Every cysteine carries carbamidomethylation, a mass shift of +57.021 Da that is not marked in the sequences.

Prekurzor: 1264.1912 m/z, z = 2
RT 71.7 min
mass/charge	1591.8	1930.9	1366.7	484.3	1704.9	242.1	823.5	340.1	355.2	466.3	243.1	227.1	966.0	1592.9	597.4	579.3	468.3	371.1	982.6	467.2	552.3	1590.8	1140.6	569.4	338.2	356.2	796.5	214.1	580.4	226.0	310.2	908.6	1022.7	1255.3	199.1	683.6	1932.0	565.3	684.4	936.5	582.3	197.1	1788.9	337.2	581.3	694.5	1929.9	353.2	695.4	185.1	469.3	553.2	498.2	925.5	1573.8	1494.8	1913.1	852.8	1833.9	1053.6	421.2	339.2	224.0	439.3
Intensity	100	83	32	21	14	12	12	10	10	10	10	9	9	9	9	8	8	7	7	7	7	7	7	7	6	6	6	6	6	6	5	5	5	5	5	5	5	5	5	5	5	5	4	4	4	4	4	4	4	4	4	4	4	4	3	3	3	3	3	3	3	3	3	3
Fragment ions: 185.1 (y1) | 214.1 (a2) | 224.0 (b2-H2O) | 242.1 (b2) | 337.2 (b3-H2O) | 338.2 (b3-NH3) | 355.2 (b3) | 466.3 (b4-H2O) | 484.3 (b4) | 498.2 (y4) | 569.4 (a5) | 579.3 (b5-H2O) | 597.4 (b5) | 694.5 (b6) | 796.5 (y14²⁺) | 823.5 (b7) | 925.5 (y7) | 936.5 (b8) | 966.0 (y17²⁺) | 982.6 (y8) | 1022.7 (y18²⁺) | 1053.6 (y9) | 1140.6 (y10) | 1255.3 (prec-H2O²⁺) | 1366.7 (y12) | 1494.8 (y13) | 1573.8 (y14-H2O) | 1591.8 (y14) | 1592.9 (y14 isotope) | 1704.9 (y15) | 1833.9 (y16) | 1913.1 (y17-H2O) | 1930.9 (y17) | 1932.0 (y17 isotope)
Sequence: QLIELPELPQPESAGQLWLTVR[+10.0083]
How sure: 99%
PTMs: a heavy SILAC label on R22
Matched intensity: 72%
Bonds covered: 15 of 21
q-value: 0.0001
Taxon: Escherichia coli
Measured neutral mass: 2526.368 Da

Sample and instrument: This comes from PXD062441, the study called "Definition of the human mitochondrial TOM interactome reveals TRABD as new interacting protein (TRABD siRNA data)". Organism: Homo sapiens. Sample details: strain: HEK293 Flp-In T-REx; material: whole cell lysate; medium: SILAC DMEM high glucose with 10% dialyzed FBS; time: 72 h after siRNA transfection; silac mix: TRABD siRNA versus non-targeting siRNA. Digest: trypsin. These are HCD spectra acquired on Orbitrap Ascend. Fragment m/z values are accurate only to about 0.5.